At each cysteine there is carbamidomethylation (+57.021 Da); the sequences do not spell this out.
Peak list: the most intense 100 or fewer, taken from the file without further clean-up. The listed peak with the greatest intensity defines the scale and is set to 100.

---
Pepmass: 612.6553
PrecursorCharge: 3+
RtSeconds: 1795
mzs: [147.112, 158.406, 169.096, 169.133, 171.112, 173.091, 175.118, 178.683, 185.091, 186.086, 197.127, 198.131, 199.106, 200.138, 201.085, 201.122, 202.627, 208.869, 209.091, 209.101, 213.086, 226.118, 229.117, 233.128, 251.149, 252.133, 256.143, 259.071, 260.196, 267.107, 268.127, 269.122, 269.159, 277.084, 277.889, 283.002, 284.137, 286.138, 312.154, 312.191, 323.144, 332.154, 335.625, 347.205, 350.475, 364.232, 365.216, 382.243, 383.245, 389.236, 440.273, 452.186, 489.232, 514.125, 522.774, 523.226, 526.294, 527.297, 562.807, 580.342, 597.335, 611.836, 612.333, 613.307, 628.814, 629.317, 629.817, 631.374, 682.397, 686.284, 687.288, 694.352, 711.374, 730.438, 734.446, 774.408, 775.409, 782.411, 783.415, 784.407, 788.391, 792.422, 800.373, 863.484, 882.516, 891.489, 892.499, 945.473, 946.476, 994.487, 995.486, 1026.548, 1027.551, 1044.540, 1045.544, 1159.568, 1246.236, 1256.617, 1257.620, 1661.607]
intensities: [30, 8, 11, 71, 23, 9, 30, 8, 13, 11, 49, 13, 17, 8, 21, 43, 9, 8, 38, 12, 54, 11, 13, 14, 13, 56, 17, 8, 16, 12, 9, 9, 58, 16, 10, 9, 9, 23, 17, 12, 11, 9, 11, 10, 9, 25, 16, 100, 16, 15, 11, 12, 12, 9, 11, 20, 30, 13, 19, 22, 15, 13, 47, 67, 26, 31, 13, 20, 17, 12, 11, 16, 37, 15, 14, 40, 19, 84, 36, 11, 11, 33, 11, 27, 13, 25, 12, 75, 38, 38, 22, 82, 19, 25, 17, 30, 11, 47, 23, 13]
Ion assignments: [(147.11, "y1"), (171.11, "int. PT-CO"), (185.09, "int. PD-CO"), (186.09, "int. AN"), (199.11, "int. PT"), (209.10, "int. AH"), (213.09, "int. PD"), (251.15, "b2-H2O"), (252.13, "b2-NH3"), (260.20, "y2"), (267.11, "int. HE"), (269.16, "b2"), (312.15, "int. PDV"), (312.19, "int. LPT"), (323.14, "int. NAH"), (364.23, "b3-H2O"), (365.22, "b3-NH3"), (382.24, "b3"), (383.25, "b3 iso1"), (389.24, "y3"), (452.19, "int. NAHE"), (522.77, "y9++"), (526.29, "y4"), (527.30, "y4 iso1"), (580.34, "b5"), (597.34, "y5"), (628.81, "y11++"), (629.32, "y11++ iso1"), (629.82, "y11++ iso2"), (694.35, "y6-NH3"), (711.37, "y6"), (774.41, "b7-H2O"), (775.41, "b7-H2O iso1"), (782.41, "y7"), (783.42, "y7 iso1"), (784.41, "y14++"), (792.42, "b7"), (891.49, "b8"), (892.50, "b8 iso1"), (945.47, "y8"), (946.48, "y8 iso1"), (1044.54, "y9"), (1045.54, "y9 iso1"), (1159.57, "y10"), (1256.62, "y11"), (1257.62, "y11 iso1")]
Sequence: [Delta:H(2)C(2)]-NKLPTPDVYANAHELK
Chance of being right: 90%
Other candidates: -
Explained intensity: 55%
Bonds covered: 13 of 15
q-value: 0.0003
Protein match: 7-carboxy-7-deazaguanine synthase (queE, A5FMQ1)
Position in protein: 131-146
Neutral mass: 1834.944 Da
Order not fixed by the main ion series: N1-K2, P4-T5

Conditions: Species sampled: Flavobacterium johnsoniae UW101. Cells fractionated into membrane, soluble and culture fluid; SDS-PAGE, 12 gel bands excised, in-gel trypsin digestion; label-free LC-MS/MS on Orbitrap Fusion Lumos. Sample conditions: strain: UW101; material: soluble fraction; extract: SDS-PAGE gel bands, trypsin digest. Proteolysis: trypsin. Note that the instrument was Orbitrap Fusion Lumos.